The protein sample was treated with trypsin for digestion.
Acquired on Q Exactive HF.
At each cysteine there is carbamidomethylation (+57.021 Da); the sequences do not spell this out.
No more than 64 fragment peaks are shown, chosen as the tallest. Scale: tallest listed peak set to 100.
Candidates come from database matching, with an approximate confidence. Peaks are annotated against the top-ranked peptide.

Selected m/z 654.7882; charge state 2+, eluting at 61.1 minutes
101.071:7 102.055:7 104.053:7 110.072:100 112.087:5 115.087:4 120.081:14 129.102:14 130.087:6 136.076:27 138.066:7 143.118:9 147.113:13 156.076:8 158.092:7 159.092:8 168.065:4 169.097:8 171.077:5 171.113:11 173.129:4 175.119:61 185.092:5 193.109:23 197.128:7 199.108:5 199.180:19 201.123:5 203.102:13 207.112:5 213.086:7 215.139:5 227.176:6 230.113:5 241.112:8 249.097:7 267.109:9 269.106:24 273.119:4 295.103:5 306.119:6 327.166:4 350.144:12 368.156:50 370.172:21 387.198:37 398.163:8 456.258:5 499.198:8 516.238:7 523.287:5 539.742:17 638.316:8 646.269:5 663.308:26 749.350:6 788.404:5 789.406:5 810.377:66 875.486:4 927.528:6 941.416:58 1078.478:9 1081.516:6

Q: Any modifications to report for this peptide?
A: None.

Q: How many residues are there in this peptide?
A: A total of 10 residues.

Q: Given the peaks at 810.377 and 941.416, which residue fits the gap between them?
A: Subtraction gives 131.039, which matches the residue mass of methionine (M) (131.040).

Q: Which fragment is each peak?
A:
- y1, 175.119
- y4, 516.238
- y5, 663.308
- y6, 810.377
- y7, 941.416
- y8, 1078.478
- y8++, 539.742
- b3, 368.156
- b4, 499.198
- b5, 646.269
- y1-NH3, 158.092
- b2-H2O, 213.086
- b3-H2O, 350.144
- a2, 203.102
- HM-CO internal, 241.112
- EH-H2O internal, 249.097
- EH internal, 267.109
- HM internal, 269.106
- E immonium, 102.055
- M immonium, 104.053
- H immonium, 110.072
- R-NH3 immonium, 112.087
- F immonium, 120.081

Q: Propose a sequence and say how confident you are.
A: TEHMFFDPER (0.99)